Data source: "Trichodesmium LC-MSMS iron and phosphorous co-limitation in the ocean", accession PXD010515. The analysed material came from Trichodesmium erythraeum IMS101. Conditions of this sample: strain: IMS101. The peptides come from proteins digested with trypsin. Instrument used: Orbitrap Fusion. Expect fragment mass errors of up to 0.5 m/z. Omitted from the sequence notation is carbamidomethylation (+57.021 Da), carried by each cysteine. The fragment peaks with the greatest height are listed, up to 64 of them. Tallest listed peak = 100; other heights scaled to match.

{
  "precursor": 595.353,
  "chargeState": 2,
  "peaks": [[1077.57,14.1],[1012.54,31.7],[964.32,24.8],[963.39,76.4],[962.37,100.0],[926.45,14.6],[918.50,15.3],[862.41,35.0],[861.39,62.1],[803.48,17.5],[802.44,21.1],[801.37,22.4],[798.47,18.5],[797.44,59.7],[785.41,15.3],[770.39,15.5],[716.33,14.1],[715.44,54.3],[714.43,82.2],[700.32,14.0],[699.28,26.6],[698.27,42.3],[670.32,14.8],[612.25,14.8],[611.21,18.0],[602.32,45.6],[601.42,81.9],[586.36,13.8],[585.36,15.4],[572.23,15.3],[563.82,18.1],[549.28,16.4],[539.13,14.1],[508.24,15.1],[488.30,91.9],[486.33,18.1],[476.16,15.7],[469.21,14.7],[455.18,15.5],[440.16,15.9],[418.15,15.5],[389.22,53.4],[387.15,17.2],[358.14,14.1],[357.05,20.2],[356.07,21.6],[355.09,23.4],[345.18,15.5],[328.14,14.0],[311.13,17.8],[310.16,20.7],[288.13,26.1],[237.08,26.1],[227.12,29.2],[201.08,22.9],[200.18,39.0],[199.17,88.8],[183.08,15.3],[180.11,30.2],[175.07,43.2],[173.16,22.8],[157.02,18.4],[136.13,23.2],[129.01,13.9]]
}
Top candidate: LSQM[Oxidation]LLVTLR (99%)
Formula: C52H96N14O15S
Calculated mass: 1188.6900 Da
Bond coverage: 8 of 9
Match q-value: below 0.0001
Protein: Proline--tRNA ligase (proS, Q116D3)
Order taken from the database: L1-S2
Ions assigned:
* 157.02 = y1-H2O
* 173.16 = a2
* 175.07 = y1
* 183.08 = b2-H2O
* 201.08 = b2
* 288.13 = y2
* 389.22 = y3
* 476.16 = b4
* 488.30 = y4
* 572.23 = b5-NH3
* 601.42 = y5
* 714.43 = y6
* 801.37 = b7
* 861.39 = y7
* 862.41 = y7 isotope